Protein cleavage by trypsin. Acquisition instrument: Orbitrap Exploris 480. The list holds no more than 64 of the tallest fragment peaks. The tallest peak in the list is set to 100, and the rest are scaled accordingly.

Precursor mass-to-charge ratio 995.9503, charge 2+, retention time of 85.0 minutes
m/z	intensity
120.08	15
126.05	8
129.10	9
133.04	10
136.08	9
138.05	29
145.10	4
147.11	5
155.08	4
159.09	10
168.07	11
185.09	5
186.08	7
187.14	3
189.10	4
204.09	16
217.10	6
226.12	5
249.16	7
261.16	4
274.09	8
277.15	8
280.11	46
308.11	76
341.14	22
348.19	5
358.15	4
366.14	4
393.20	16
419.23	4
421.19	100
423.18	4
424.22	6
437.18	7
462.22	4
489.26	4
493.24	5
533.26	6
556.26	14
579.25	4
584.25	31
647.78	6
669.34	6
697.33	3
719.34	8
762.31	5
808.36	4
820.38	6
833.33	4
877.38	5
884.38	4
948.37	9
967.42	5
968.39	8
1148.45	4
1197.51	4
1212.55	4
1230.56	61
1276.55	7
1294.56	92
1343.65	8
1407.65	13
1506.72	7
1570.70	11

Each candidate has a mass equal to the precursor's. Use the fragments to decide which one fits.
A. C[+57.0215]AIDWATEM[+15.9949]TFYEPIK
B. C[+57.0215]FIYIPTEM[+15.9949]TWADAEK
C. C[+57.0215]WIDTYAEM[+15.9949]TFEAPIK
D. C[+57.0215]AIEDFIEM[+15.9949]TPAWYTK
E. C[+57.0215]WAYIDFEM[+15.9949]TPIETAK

B

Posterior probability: 99%
Labelled peaks: 147.11 = y1 +K; 462.22 = y4 +DAE; 533.26 = y5 +A; 719.34 = y6 +W; 820.38 = y7 +T; 967.42 = y8 +M[+15.9949]; 1197.51 = y10 +TE; 1294.56 = y11 +P; 647.78 = y11++; 1407.65 = y12 +I; 1570.70 = y13 +Y; 308.11 = b2 +C[+57.0215]F; 421.19 = b3 +I; 584.25 = b4 +Y; 697.33 = b5 +I; 129.10 = y1-H2O; 1230.56 = y11-CH4SO; 1276.55 = y11-H2O; 1343.65 = y12-CH4SO; 1506.72 = y13-CH4SO; 133.04 = a1; 280.11 = a2; 393.20 = a3; 556.26 = a4; 669.34 = a5; 249.16 = int. IY-CO; 261.16 = int. FI; 277.15 = int. IY; 424.22 = int. FIY; 762.31 = int. PTEM[+15.9949]TW; 120.08 = imm(F); 136.08 = imm(Y); 159.09 = imm(W)